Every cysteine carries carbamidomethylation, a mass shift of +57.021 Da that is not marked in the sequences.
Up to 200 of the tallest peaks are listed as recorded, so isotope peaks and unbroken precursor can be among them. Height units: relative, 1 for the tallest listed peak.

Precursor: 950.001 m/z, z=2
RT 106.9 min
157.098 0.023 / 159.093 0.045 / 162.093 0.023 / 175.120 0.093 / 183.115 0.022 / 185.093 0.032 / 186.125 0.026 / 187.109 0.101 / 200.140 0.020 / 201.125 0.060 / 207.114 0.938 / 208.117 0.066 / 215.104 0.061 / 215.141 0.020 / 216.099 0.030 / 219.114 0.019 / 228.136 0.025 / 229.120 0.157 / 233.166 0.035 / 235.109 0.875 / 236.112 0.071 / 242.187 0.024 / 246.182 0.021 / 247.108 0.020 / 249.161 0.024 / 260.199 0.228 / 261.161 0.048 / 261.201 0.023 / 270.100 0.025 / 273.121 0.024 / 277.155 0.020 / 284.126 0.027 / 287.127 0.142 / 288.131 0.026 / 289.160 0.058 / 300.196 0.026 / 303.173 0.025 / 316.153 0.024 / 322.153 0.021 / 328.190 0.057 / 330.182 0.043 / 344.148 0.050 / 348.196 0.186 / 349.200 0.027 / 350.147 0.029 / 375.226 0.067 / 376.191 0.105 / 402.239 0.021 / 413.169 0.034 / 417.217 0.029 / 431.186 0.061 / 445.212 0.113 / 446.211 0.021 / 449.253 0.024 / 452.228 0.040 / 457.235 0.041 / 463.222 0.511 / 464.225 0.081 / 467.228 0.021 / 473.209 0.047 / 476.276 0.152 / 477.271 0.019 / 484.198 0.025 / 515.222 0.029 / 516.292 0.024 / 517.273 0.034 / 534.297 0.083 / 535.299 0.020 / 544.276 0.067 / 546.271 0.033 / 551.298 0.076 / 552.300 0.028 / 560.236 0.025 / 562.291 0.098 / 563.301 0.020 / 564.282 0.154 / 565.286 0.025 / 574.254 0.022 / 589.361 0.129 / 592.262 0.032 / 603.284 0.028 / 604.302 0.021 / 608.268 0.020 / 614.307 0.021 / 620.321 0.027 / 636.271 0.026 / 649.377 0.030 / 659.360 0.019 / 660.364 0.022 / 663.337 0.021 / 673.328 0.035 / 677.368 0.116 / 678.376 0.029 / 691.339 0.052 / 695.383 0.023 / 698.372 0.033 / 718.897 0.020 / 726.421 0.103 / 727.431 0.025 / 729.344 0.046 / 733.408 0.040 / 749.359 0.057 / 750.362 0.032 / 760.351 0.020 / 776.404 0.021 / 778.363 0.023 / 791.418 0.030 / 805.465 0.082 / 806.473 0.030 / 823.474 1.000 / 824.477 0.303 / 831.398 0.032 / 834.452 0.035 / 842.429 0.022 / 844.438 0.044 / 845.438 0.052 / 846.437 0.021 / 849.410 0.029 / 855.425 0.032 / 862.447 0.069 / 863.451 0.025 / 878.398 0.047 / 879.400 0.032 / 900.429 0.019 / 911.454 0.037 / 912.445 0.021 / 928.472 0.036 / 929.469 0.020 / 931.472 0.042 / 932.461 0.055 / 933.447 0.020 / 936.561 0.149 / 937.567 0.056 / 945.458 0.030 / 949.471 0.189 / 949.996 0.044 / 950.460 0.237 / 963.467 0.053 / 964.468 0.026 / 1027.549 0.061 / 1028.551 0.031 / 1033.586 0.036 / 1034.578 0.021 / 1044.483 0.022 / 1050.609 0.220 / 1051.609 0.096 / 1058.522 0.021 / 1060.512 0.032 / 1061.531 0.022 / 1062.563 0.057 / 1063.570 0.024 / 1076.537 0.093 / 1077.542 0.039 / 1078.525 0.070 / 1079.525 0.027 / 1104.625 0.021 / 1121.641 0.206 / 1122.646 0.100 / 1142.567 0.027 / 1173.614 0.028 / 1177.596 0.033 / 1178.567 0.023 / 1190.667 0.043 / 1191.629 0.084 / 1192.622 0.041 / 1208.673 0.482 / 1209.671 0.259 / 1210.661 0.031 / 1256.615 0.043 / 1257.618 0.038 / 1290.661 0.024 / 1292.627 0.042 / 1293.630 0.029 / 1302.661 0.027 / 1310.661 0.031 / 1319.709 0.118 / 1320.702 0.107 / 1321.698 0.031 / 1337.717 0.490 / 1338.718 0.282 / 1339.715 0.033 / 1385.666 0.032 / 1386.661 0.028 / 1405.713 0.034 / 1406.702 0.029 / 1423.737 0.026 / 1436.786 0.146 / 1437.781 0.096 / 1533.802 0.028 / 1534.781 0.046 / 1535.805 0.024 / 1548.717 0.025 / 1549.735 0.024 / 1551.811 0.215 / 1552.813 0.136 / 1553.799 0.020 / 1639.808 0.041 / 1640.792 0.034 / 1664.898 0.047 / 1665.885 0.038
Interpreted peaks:
* 260.199 = y2 +LK
* 375.226 = y3 +D
* 476.276 = y4 +T
* 589.361 = y5 +L
* 726.421 = y6 +H
* 823.474 = y7 +P
* 936.561 = y8 +L
* 1050.609 = y9 +N
* 1121.641 = y10 +A
* 1208.673 = y11 +S
* 1337.717 = y12 +E
* 1436.786 = y13 +V
* 718.897 = y13²⁺
* 1551.811 = y14 +D
* 776.404 = y14²⁺
* 1664.898 = y15 +L
* 235.109 = b2 +SF
* 348.196 = b3 +L
* 463.222 = b4 +D
* 562.291 = b5 +V
* 691.339 = b6 +E
* 778.363 = b7 +S
* 849.410 = b8 +A
* 1076.537 = b10 +NL
* 1423.737 = b13 +PHL
* 1639.808 = b15 +TD
* 242.187 = y2-H2O
* 805.465 = y7-H2O
* 1190.667 = y11-H2O
* 1319.709 = y12-H2O
* 1533.802 = y14-H2O
* 1534.781 = y14-NH3
* 330.182 = b3-H2O
* 445.212 = b4-H2O
* 544.276 = b5-H2O
* 673.328 = b6-H2O
* 760.351 = b7-H2O
* 831.398 = b8-H2O
* 1058.522 = b10-H2O
* 1292.627 = b12-H2O
* 1405.713 = b13-H2O
* 207.114 = a2
* 534.297 = a5
* 663.337 = a6
* 187.109 = internal DV-CO
* 200.140 = internal NL-CO
* 201.125 = internal LD-CO
* 215.104 = internal DV
* 215.141 = internal LT
* 228.136 = internal NL
* 229.120 = internal LD
* 233.166 = internal FL-CO
* 261.161 = internal FL
* 273.121 = internal SAN
* 316.153 = internal VES
* 328.190 = internal LDV
* 344.148 = internal DVE
* 376.191 = internal FLD
* 449.253 = internal PHLT
* 457.235 = internal LDVE
* 467.228 = internal HLTD
* 564.282 = internal PHLTD
* 677.368 = internal PHLTDL
* 208.117 = a2 13C
* 236.112 = b2 13C
* 261.201 = y2 13C
* 349.200 = b3 13C
* 446.211 = b4-H2O 13C
* 464.225 = b4 13C
* 535.299 = a5 13C
* 565.286 = internal PHLTD 13C
* 678.376 = internal PHLTDL 13C
* 727.431 = y6 13C
* 806.473 = y7-H2O 13C
* 824.477 = y7 13C
* 937.567 = y8 13C
* 1051.609 = y9 13C
* 1077.542 = b10 13C
* 1122.646 = y10 13C
* 1209.671 = y11 13C
* 1293.630 = b12-H2O 13C
* 1320.702 = y12-H2O 13C
* 1321.698 = y12-H2O 13C2
* 1338.718 = y12 13C
* 1339.715 = y12 13C2
* 1437.781 = y13 13C
* 1552.813 = y14 13C
Ranking: {"SFLDVESANLPHLTDLK": "99%"}
PTMs: none; Chemical formula: C85H135N21O28; Calculated monoisotopic mass: 1897.9785 Da; Bond coverage: 14 of 16; Protein match: B3/B4 tRNA-binding domain-containing protein (A0A8R1WIQ6); Protein positions: 147-163; Precursor neutral mass: 1897.987 Da; Order not shown by the fragments: S1-F2, L16-K17

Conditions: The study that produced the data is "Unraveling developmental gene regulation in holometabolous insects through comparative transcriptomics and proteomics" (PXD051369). Biological source: Bombyx mori. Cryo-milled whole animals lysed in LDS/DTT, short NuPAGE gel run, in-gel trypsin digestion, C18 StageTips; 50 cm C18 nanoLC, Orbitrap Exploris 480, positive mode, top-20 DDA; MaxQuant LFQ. The sample: material: whole animal; time: egg, freshly laid (white); stage: egg. Peptides were generated by digestion with trypsin. Instrument used: Orbitrap Exploris 480. Fragmentation used: HCD.